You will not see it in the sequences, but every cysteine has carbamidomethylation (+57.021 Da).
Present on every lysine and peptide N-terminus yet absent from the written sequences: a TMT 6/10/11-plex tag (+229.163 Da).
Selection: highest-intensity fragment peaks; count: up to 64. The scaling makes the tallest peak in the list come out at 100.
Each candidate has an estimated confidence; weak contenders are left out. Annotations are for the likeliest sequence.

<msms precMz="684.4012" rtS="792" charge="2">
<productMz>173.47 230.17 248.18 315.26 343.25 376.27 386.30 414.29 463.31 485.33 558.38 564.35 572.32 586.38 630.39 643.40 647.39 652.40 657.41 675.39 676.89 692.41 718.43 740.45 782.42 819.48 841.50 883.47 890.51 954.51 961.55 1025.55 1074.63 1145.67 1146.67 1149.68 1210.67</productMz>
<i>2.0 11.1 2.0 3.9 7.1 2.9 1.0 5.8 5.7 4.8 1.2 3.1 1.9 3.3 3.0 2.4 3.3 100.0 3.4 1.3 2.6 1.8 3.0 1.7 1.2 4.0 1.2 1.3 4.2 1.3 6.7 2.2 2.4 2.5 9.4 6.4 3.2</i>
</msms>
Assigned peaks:
ion	m/z
whole tag	230.17
a1	315.26
b1	343.25
y1	376.27
a2	386.30
b2	414.29
y2	463.31
b3	485.33
a4	558.38
y3	564.35
b4	586.38
y4-64	647.39
precursor-64^2	652.40
b5	657.41
precursor-18^2	675.39
y5-64	718.43
b6-64	740.45
y5	782.42
y6-64	819.48
b7-64	841.50
y6	883.47
y7-64	890.51
y7	954.51
y8-64	961.55
y8	1025.55
Ranked matches: {"LAATAM[Oxidation]TSK": "99%"}
Mass error: -1.3 ppm
Intensity explained: 82%
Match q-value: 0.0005
Protein match: T-complex protein 1 subunit eta (CTHT_0018870, G0S2X8)
Observed mass: 1366.788 Da
Order not shown by the fragments: none

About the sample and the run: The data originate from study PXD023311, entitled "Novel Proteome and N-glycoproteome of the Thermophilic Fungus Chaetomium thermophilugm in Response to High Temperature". Sample origin: Thermochaetoides thermophila. The protein sample was treated with trypsin for digestion. Mass spectrometer: Q Exactive Plus. Fragmentation method: HCD.